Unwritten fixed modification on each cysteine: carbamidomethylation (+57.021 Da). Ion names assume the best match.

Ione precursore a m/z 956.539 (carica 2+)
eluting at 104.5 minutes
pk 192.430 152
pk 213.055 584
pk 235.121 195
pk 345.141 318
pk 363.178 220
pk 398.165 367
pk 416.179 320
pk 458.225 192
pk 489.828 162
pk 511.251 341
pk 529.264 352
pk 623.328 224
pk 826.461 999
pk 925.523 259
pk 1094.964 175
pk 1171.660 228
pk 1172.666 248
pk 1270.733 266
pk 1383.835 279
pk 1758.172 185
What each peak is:
ion	m/z
y7	826.46
y8 +V	925.52
y10 +FV	1171.66
y11 +V	1270.73
y12 +L	1383.84
b5	416.18
b6 +I	529.26
b5-H2O	398.17
b6-H2O	511.25
int. PH	235.12
int. TGAD	345.14
int. PHQ	363.18
int. PHQFI	623.33
y10 M+1	1172.67
Proposed sequence: ATGADILVFVVPHQFIGK [high, 90%]
Mods: none | Chemical formula: C91H142N22O23 | Monoisotopic mass: 1911.0618 Da | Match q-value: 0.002 | Source protein: Glycerol-3-phosphate dehydrogenase [NAD(+)], cytoplasmic (Gpd1, P13707) | Protein positions: 83-100 | Measured neutral mass: 1911.063 Da | Peptide ends: one end was not made by the enzyme | Residues whose order the peaks leave open: A1-D5, F9-V10, P12-K18

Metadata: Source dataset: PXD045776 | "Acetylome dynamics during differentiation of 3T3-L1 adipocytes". In terms of species, the sample is from Mus musculus. Sample details: strain: 3T3-L1; material: differentiating adipocyte cells; extract: acetyl-lysine peptide immunoaffinity enrichment. Digestion enzyme: trypsin. What were the spectra measured on? Q Exactive HF.